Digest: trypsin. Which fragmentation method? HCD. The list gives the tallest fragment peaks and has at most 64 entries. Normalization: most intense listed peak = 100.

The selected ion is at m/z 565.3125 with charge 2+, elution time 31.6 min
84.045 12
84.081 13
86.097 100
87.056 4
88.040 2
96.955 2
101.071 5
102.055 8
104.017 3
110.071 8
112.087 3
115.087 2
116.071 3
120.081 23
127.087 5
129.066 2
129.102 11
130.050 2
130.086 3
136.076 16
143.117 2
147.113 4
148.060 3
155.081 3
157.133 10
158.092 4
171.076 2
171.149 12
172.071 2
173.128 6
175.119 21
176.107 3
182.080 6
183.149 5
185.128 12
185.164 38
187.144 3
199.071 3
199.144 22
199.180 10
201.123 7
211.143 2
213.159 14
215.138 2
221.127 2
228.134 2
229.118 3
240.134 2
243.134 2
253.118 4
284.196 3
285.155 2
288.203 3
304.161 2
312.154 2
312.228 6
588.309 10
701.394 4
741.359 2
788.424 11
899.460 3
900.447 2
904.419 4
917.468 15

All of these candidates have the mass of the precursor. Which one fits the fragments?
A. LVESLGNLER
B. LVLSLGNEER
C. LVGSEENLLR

Option A. b and y ion matches: 7 for A, 4 for B and 4 for C.

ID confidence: high
Assigned peaks: imm E-H2O = 84.045; imm L/I = 86.097; imm N = 87.056; imm E = 102.055; imm R-NH3 = 112.087; y1-NH3 = 158.092; int(GN) = 172.071; int(SL-CO) = 173.128; y1 = 175.119; a2 = 185.164; int(SL) = 201.123; b2 = 213.159; int(LE-CO) = 215.138; int(NL) = 228.134; int(VE) = 229.118; int(LE) = 243.134; int(LGN) = 285.155; y2 = 304.161; y5 = 588.309; y6 = 701.394; y7 = 788.424; y8-H2O = 899.460; y8-NH3 = 900.447; y8 = 917.468